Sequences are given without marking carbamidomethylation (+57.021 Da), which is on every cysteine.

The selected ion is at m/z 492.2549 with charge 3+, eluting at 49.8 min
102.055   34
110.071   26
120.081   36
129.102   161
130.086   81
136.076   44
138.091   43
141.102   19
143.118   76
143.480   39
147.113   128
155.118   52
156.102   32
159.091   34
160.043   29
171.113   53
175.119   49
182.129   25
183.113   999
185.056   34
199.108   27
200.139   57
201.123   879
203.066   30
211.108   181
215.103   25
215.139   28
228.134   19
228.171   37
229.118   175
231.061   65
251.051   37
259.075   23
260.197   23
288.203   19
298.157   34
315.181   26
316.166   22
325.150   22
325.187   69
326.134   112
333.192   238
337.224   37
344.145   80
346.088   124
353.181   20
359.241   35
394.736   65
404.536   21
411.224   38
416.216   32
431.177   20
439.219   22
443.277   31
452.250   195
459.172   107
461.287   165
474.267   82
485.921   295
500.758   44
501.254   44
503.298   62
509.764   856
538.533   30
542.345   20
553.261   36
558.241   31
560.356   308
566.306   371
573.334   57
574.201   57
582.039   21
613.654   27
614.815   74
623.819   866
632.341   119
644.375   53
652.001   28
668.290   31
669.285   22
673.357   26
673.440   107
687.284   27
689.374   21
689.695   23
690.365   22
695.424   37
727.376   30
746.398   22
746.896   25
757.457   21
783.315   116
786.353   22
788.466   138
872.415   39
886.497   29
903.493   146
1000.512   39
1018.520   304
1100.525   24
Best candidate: QVDLDDDIVKWK via the M+1 peak
Conf.: uncertain
Could also be: Q(deam)VDLDDDIVKWK - uncertain
A deamidated peptide is hard to tell from a heavier isotope of the unmodified one.
Measured neutral mass: 1473.743 Da (M+1 peak)
Ions assigned, taking the likeliest candidate:
201.123  int DL-CO
623.819  y10++
509.764  y8++
566.306  y9++
560.356  y4
1018.520  y8
485.921  p-H2O+++
333.192  y2
452.250  y7++
211.108  b2-NH3
229.118  int DL
461.287  y3
129.102  y1-H2O
903.493  y7
788.466  y6
147.113  y1
346.088  int DDD
783.315  b7-H2O
326.134  b3-NH3
673.440  y5
459.172  int DLDD
130.086  y1-NH3
344.145  int DLD
614.815  y10-H2O++
231.061  int DD
394.736  y6++
200.139  a2
501.254  y8-NH3++
500.758  y8-H2O++
1000.512  y8-H2O
337.224  y5++
228.171  int VK
553.261  b5-H2O
159.091  imm. W
416.216  y10+++
668.290  b6-H2O
443.277  y3-H2O
203.066  int DD-CO
315.181  y2-H2O
673.357  y11++
215.103  int VD
316.166  y2-NH3
325.150  b3-H2O
439.219  b4-NH3
542.345  y4-H2O
228.134  b2

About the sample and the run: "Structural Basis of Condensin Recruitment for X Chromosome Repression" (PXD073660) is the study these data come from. The material is from Caenorhabditis elegans. Recorded for this sample: treatment: BS3 cross-linking; dose: 0.5 mM BS3; extract: in-gel trypsin digest of cross-linked bands. The proteins underwent trypsin digestion. Instrument for these spectra: Orbitrap Ascend.